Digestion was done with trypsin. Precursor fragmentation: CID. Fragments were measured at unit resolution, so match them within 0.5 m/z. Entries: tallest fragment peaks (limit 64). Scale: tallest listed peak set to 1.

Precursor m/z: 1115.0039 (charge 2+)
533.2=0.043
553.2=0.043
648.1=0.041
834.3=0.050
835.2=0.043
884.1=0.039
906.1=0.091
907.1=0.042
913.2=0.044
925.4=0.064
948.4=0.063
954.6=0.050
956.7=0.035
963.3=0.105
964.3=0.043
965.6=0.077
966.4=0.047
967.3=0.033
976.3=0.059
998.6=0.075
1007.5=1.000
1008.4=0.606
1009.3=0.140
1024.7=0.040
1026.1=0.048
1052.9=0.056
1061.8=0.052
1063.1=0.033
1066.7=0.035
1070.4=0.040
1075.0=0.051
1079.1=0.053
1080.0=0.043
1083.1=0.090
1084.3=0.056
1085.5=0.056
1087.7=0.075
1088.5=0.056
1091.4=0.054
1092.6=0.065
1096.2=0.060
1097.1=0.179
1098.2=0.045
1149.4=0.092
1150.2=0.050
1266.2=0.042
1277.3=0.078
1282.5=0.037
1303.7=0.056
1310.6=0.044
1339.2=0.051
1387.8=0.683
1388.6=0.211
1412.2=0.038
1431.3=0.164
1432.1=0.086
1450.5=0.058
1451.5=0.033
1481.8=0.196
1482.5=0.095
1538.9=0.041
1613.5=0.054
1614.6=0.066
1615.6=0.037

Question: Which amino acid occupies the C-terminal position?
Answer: Residue: arginine (R).

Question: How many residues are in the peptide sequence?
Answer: The peptide has 19 residues.

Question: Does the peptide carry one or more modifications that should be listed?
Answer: Yes. On the peptide: oxidation on M4.

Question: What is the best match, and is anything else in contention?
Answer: SQPM[Oxidation]GVYSTLWEADDWATR (confidence 98%)

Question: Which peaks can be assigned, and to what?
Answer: y4 = 533.2, y5 = 648.1, y7 = 834.3, y8 = 963.3, y8 M+1 = 964.3, y17^2+ = 1007.5, y9 = 1149.4, y9 M+1 = 1150.2, y12 = 1450.5, y12 M+1 = 1451.5, y13 = 1613.5, y13 M+1 = 1614.6